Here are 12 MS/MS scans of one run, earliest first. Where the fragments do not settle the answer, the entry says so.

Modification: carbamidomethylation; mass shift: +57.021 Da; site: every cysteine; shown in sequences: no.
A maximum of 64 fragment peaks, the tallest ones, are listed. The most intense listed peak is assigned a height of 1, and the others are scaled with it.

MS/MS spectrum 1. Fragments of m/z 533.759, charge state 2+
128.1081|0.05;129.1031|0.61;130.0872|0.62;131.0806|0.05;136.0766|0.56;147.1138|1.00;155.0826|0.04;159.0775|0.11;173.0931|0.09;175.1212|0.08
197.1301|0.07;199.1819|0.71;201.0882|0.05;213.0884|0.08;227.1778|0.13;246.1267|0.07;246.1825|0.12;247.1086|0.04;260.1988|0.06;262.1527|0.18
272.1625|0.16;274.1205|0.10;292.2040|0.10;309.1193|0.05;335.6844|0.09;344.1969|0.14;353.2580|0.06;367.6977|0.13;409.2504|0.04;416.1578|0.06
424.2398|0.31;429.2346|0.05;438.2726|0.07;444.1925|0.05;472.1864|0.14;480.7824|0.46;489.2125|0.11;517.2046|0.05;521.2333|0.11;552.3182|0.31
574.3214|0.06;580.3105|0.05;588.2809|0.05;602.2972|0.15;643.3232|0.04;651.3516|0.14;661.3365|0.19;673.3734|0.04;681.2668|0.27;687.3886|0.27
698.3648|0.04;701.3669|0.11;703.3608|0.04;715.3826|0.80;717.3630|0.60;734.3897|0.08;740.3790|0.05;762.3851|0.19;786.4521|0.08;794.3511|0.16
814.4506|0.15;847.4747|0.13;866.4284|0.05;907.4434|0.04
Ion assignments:
mz,ion
681.27,y6+
262.15,y2+
794.35,y7+
272.16,b3+
602.30,b6+
521.23,y5+
159.08,b2+
175.12,y1+
131.08,a2+
907.44,y8+
Proposed peptides:
1. SALLCGSDSR at M+1 (probable)
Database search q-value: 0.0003; Measured neutral mass: 1065.503 Da (M+1 peak); Residues the ladder does not order: S1-A2, S7-D8

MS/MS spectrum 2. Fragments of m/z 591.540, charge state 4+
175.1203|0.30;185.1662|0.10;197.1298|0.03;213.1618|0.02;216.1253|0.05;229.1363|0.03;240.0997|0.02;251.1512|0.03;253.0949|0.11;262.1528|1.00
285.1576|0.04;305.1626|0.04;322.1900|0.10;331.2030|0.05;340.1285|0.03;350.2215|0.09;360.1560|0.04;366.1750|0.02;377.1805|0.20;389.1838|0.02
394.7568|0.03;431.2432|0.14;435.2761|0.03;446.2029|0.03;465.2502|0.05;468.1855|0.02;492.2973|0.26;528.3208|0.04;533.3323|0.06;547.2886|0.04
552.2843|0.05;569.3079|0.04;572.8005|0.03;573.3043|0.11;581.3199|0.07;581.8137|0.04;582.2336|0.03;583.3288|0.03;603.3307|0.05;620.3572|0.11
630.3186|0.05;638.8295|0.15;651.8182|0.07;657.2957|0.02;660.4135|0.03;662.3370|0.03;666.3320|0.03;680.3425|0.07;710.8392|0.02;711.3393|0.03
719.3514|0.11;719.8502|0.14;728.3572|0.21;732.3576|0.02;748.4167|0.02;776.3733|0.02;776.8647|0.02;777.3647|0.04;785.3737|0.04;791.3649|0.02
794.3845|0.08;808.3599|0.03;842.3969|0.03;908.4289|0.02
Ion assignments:
mz,ion
175.12,y1+
492.30,y4+
638.83,y10++
620.36,y5+
573.30,y9-NH3++ iso1
322.19,y2+
581.32,y9++
603.33,y5-NH3+
630.32,y10-NH3++
305.16,y2-NH3+
435.28,y3+
340.13,internal-HDS
572.80,y9-NH3++
468.19,internal-HDSQ
748.42,y6+
Proposed peptides:
1. IIHDSQN[Deamidated]NYDREQQQGLFR at M+1 (uncertain)
2. IIHDSQNN[Deamidated]YDREQQQGLFR at M+1 (outside chance)
3. IIHDSQNNYDREQQQGLFR at M+2 (outside chance)
4. IIHDSQ[Deamidated]NNYDREQQQGLFR at M+1 (outside chance)
Either deamidation, or the instrument picked a heavier isotope.
Source protein: Vitellogenin (A0A8R2M827); Measured neutral mass: 2362.131 Da (M+1 peak)

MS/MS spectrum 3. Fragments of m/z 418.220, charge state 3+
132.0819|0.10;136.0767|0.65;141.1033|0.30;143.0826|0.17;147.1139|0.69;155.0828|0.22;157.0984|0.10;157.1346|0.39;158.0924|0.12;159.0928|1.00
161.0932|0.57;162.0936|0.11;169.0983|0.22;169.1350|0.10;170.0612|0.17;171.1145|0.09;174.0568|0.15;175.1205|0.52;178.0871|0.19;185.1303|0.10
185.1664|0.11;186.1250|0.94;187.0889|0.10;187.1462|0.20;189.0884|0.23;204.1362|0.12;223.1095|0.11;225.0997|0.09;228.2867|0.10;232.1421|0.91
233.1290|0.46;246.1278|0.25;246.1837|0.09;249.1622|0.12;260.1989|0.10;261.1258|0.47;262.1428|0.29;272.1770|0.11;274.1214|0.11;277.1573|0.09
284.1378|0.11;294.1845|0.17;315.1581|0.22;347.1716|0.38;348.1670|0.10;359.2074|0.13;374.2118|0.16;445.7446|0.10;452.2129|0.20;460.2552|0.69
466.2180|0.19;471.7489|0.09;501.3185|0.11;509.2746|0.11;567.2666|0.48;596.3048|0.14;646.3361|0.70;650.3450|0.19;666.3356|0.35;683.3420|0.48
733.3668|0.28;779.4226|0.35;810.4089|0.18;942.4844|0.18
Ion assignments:
mz,ion
186.13,a2+
232.14,y2+
136.08,imm. Y
175.12,y1+
567.27,y5+
347.17,y3+
666.34,y6+
779.42,y7+
466.22,y4-H2O+
942.48,y8+
374.21,internal-PYL
158.09,y1-NH3+
284.14,y5++
471.75,y8++
Proposed peptides:
1. NVPYLVT[Dehydrated]HDGR (uncertain)
2. NVPYLVTHD[Dehydrated]GR (outside chance)
Same sequence; the site is what is uncertain.
Measured neutral mass: 1251.638 Da

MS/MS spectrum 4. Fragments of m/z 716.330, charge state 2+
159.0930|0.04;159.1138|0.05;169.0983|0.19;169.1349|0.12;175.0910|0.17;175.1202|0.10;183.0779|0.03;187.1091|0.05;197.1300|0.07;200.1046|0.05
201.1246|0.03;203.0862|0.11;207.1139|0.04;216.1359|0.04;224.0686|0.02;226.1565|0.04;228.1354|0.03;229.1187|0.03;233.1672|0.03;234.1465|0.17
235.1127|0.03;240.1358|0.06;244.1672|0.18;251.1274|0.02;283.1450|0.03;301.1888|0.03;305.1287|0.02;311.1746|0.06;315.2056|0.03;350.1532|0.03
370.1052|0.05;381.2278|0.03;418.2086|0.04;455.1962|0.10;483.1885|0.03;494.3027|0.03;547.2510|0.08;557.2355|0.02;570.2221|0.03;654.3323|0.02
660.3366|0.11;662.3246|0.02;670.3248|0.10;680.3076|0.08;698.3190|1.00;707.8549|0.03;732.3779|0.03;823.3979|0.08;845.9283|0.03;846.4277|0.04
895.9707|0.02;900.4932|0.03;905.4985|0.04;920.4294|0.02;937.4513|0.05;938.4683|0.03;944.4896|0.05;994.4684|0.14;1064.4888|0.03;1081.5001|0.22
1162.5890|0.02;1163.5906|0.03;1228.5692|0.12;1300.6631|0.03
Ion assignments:
mz,ion
1081.50,y9+
175.09,a2+
994.47,y8+
1228.57,y10+
203.09,b2+
660.34,y5+
175.12,y1+
547.25,y4+
823.40,y6+
680.31,y11++
937.45,y7+
418.21,y3+
350.15,b3+
Proposed peptides:
1. AMFSGNYIENER at M+1 (secure)
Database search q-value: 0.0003; Measured neutral mass: 1430.645 Da (M+1 peak); Residues the ladder does not order: N10-E11

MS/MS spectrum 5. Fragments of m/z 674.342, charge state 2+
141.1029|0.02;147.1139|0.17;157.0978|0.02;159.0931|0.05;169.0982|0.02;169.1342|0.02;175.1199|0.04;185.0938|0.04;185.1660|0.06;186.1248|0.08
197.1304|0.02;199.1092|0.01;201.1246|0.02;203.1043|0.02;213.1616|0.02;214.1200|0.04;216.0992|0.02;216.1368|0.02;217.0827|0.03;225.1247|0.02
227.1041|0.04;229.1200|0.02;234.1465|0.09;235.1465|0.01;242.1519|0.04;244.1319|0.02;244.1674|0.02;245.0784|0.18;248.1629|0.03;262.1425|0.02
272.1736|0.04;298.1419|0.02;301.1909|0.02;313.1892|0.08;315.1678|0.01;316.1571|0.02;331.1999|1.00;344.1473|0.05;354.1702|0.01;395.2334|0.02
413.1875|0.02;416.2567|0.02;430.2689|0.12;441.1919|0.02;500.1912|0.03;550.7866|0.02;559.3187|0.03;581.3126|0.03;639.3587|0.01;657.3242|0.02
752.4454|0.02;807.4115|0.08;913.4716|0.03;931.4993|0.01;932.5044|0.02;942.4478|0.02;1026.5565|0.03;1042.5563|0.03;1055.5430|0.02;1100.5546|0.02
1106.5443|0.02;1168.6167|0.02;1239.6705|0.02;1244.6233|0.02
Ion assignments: none
Proposed peptides: no reliable match
Measured neutral mass: 1346.669 Da

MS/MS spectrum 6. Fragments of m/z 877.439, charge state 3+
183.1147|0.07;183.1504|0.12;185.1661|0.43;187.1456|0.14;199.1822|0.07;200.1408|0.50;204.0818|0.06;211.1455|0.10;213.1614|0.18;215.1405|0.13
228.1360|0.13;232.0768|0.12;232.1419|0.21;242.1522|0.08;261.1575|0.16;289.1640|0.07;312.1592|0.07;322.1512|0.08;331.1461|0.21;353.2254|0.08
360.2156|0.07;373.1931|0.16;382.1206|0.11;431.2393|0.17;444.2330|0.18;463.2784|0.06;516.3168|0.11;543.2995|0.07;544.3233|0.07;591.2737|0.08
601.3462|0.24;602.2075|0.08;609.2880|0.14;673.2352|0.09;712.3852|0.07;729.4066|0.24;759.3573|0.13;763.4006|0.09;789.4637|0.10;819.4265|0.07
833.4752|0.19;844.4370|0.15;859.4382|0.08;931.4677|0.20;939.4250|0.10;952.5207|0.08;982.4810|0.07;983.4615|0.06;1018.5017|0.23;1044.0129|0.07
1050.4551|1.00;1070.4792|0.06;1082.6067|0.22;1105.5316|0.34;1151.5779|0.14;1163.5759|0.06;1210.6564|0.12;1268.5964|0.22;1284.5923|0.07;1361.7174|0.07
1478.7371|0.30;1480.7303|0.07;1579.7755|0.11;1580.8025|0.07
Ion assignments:
mz,ion
185.17,a2+
1105.53,y11+
1478.74,y14+
601.35,y6+
729.41,y7+
1018.50,y10+
1268.60,y12+
331.15,internal-VCA
931.47,y9+
213.16,b2+
444.23,b4+
431.24,y4+
373.19,b3+
844.44,y8+
1151.58,b10+
1579.78,y15+
242.15,internal-GLA
322.15,internal-PSH
712.39,y7-NH3+
1361.72,b12+
1044.01,y19++
543.30,b5+
289.16,y2+
544.32,y5+
Proposed peptides:
1. LVCAVPSHWTPLYSSSDQGLAANR at M+1 (secure)
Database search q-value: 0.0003; Measured neutral mass: 2629.295 Da (M+1 peak); Residues the ladder does not order: L1-V2, P6-W9, P11-L12, N23-R24

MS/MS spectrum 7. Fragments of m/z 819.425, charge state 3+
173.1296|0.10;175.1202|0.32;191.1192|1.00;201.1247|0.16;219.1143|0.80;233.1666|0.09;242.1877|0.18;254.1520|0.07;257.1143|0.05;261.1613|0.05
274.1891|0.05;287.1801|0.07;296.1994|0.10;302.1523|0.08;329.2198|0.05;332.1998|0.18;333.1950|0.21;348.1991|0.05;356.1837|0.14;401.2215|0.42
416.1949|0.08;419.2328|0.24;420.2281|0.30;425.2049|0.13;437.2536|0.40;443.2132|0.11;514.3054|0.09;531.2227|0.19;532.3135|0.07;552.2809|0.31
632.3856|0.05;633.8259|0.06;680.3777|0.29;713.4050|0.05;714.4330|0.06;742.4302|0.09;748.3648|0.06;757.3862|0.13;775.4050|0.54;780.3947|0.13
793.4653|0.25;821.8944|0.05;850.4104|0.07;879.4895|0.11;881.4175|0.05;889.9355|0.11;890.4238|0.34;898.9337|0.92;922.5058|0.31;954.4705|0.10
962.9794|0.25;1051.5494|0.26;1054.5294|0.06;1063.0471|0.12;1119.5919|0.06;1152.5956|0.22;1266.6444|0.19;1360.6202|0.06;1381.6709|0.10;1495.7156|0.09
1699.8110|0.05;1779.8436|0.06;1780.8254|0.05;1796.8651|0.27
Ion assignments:
mz,ion
191.12,a2+
898.93,y15++
219.11,b2+
401.22,b4-H2O+
437.25,y3+
890.42,y15-NH3++
175.12,y1+
922.51,y7+
552.28,y4+
420.23,y3-NH3+
680.38,y5+
1796.87,y15+
793.47,y6+
962.98,y16++
419.23,b4+
1152.60,y9+
531.22,internal-PGFND
1266.64,y10+
332.20,b3+
242.19,internal-LK
201.12,internal-IS
1063.05,y18++
889.94,y15-H2O++
173.13,internal-IS-CO
954.47,y16-NH3++
1381.67,y11+
1495.72,y12+
233.17,internal-FI-CO
514.31,b5-H2O+
416.19,internal-PGFN
302.15,internal-PGF
850.41,y14++
532.31,b5+
1119.59,y19++
748.36,y12++
1779.84,y15-NH3+
633.83,y10++
1054.53,y18-NH3++
1699.81,y14+
329.22,internal-SLK
274.19,y2+
821.89,y13++
261.16,internal-FI
Proposed peptides:
1. AFISLKPGFNDNSE[Methyl]ELKDYVR (uncertain)
Measured neutral mass: 2455.253 Da

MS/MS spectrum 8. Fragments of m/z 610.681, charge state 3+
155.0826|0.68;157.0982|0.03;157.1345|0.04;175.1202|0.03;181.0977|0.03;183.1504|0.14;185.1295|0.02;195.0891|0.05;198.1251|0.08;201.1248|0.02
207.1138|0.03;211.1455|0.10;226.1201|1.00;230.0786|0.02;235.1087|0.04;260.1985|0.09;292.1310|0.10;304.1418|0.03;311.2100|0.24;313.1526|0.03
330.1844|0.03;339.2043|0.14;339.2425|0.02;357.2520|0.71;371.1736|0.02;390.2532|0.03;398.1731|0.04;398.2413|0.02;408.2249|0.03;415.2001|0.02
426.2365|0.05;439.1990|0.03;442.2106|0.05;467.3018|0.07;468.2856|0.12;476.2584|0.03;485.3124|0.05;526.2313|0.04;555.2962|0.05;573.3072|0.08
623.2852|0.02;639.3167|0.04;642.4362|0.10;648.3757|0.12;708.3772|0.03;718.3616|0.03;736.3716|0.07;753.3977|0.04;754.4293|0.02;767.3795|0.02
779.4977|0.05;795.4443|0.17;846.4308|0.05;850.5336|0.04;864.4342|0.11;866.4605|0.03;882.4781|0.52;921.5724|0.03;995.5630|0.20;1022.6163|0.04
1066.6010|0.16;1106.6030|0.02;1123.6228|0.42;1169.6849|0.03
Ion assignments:
mz,ion
642.44,y6+
779.50,y7+
1022.62,y10+
850.53,y8+
390.25,y7++
175.12,y1+
157.10,a2+
304.14,b3-H2O+
1169.68,y11+
921.57,y9+
Proposed peptides:
1. SPHGPALFTAAHGLLALR at M+1 (probable)
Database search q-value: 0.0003; Source protein: Nucleoporin Nup133/Nup155-like N-terminal domain-containing protein (A0A8R2R3M0); Measured neutral mass: 1829.021 Da (M+1 peak); Residues the ladder does not order: S1-L7, G13-L17

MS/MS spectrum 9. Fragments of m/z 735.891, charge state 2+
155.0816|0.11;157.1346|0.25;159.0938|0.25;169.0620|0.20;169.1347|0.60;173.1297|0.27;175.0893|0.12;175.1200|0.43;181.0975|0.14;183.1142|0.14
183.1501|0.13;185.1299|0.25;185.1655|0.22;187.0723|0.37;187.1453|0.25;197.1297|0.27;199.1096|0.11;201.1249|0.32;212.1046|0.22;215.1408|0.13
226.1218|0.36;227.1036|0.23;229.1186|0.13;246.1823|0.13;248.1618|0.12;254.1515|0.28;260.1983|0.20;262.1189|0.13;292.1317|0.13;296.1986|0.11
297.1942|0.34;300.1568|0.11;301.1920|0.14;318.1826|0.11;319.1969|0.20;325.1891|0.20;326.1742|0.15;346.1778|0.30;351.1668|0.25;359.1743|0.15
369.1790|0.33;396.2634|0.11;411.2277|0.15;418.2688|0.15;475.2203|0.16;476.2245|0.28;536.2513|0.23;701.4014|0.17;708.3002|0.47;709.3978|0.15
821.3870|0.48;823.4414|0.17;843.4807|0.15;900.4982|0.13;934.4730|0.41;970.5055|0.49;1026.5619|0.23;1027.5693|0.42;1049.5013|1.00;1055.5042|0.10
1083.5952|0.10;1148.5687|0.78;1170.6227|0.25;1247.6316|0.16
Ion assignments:
mz,ion
970.51,y8+
187.07,b2+
369.18,b4-H2O+
1170.62,y10+
169.06,b2-H2O+
319.20,y3+
823.44,y7+
709.40,y6+
418.27,y4+
301.19,y3-H2O+
248.16,y2+
300.16,b3+
1083.60,y9+
Proposed peptides:
1. EGISIFNYQVATK at M+1 (secure)
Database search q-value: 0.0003; Measured neutral mass: 1469.767 Da (M+1 peak); Residues the ladder does not order: E1-G2, Y8-Q9, T12-K13

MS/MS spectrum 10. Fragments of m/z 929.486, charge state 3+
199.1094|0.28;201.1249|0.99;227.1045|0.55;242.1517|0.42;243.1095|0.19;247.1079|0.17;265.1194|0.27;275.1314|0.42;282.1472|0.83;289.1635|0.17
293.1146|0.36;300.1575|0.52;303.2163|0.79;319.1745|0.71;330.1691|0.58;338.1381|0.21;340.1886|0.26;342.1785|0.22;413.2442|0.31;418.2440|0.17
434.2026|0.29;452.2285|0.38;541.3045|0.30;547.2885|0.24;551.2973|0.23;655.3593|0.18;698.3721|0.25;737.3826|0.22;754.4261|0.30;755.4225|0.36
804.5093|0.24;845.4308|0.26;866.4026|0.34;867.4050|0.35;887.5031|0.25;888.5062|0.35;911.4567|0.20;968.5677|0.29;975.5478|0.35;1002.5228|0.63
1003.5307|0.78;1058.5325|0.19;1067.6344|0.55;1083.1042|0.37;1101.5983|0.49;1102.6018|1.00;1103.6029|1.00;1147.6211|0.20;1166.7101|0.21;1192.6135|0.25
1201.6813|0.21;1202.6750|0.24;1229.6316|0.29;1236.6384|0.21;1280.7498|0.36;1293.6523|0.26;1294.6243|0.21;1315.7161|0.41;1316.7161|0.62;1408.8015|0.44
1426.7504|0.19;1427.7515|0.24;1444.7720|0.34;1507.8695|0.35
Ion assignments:
mz,ion
201.12,b2+
303.22,y2+
330.17,b3+
1067.63,y9+
1408.80,y12+
1083.10,y20++
1280.75,y11+
975.55,y18++
1507.87,y13+
754.43,y13++
968.57,y8+
1293.65,y23++
342.18,internal-VQN
1166.71,y10+
1147.62,y21++
243.11,internal-GQG
418.24,y3+
Proposed peptides:
1. SLEYESQGQGSIVQNVVN[Ammonia-loss]NLIIDKR (outside chance)
2. SLEYESQGQGSIVQNVVNN[Ammonia-loss]LIIDKR (outside chance)
Same sequence; the site is what is uncertain.
Measured neutral mass: 2785.436 Da

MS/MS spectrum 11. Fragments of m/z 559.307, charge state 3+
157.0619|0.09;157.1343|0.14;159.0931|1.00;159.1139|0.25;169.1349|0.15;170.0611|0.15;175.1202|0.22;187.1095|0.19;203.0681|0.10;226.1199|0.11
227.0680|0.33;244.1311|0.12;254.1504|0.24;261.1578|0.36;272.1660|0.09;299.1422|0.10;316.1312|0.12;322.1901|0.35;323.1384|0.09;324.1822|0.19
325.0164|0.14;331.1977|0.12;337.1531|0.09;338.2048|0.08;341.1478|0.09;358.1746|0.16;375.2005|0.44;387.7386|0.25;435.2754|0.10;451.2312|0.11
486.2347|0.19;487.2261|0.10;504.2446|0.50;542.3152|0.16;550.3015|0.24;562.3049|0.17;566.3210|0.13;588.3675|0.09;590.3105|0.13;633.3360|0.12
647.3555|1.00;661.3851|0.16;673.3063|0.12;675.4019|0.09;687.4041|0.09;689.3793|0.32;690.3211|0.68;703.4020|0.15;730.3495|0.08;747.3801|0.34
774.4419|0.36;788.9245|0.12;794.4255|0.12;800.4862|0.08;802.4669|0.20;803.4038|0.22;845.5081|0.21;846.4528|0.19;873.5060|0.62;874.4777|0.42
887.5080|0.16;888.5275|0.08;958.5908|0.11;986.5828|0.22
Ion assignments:
mz,ion
175.12,y1+
486.23,y5-NH3+
846.45,y8+
794.43,y14++
157.06,b2-H2O+
Proposed peptides:
1. SSLKLYHFPVSGPSR at M+1 (outside chance)
Measured neutral mass: 1674.899 Da (M+1 peak)

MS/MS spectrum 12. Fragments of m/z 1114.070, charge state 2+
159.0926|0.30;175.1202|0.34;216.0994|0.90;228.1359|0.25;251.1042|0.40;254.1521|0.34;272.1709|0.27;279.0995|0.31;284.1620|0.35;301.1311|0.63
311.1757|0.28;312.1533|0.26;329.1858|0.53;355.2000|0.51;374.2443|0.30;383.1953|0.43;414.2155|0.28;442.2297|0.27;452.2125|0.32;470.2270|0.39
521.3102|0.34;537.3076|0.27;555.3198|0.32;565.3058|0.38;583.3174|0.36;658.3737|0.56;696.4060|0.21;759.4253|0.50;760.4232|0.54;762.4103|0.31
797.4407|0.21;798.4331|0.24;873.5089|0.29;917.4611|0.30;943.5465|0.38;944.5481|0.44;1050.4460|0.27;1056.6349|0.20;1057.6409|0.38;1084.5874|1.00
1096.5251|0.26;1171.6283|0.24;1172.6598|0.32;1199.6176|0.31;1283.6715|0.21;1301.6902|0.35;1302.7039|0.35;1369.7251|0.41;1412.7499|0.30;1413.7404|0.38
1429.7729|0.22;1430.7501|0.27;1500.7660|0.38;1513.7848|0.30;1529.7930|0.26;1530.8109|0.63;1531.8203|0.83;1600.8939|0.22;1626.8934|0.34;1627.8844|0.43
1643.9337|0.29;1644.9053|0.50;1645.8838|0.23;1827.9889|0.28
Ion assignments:
mz,ion
1084.59,y9+
301.13,b2+
1369.73,y12+
1500.77,y13+
175.12,y1+
1199.62,y10+
159.09,imm. W
414.22,b3+
272.17,y2+
Proposed peptides:
1. WNIVDVMGLDPETLSWVPR (probable)
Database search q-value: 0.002; Source protein: Ubiquitin carboxyl-terminal hydrolase (101746072, E5EVW1); Measured neutral mass: 2226.125 Da; Residues the ladder does not order: W1-N2, V4-V6, G8-L9, P11-V17

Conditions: The sample was taken from Bombyx mori. Conditions of this sample: material: whole animal; time: egg, freshly laid (white); stage: egg. Digestion enzyme: trypsin. The instrument in this experiment was Orbitrap Exploris 480; ions were fragmented by HCD.